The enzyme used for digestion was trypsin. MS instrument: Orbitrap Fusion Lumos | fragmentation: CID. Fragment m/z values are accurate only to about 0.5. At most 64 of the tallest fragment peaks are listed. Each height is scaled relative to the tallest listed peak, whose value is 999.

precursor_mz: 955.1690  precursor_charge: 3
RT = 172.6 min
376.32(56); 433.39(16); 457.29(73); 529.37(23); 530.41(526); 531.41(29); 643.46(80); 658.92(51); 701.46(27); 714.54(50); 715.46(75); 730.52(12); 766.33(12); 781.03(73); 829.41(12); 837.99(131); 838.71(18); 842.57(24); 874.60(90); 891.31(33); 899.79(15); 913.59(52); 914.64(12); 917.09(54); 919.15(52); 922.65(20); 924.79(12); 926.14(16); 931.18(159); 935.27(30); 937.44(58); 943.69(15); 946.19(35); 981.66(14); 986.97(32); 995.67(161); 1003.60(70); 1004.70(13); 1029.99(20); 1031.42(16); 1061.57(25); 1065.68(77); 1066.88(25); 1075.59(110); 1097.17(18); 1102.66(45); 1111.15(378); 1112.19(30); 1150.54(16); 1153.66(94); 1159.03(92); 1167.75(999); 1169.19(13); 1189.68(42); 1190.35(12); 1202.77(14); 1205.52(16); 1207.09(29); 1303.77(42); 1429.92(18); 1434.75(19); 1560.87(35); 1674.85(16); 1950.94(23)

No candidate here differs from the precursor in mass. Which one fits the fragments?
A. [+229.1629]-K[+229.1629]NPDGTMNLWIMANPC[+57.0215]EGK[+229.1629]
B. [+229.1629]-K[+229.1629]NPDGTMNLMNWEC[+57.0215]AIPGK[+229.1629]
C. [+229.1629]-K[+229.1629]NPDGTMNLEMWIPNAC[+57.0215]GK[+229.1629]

Answer: B

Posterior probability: 0.99
Ion assignments: 376.32 [y1], 433.39 [y2], 457.29 [b4(2+)], 530.41 [y3], 531.41 [y3 13C], 643.46 [y4], 658.92 [b8(2+)], 701.46 [b2], 714.54 [y5], 715.46 [b9(2+)], 781.03 [b10(2+)], 837.99 [b11(2+)], 874.60 [y6], 913.59 [b4], 914.64 [b4 13C], 931.18 [b12(2+)], 995.67 [b13(2+)], 1003.60 [y7], 1004.70 [y7 13C], 1075.59 [b14(2+)], 1111.15 [b15(2+)], 1159.03 [b16-H2O(2+) or b16-NH3(2+)], 1167.75 [b16(2+)], 1189.68 [y8], 1207.09 [b17-H2O(2+)], 1303.77 [y9], 1429.92 [b9], 1434.75 [y10], 1560.87 [b10], 1674.85 [b11], 1950.94 [y15]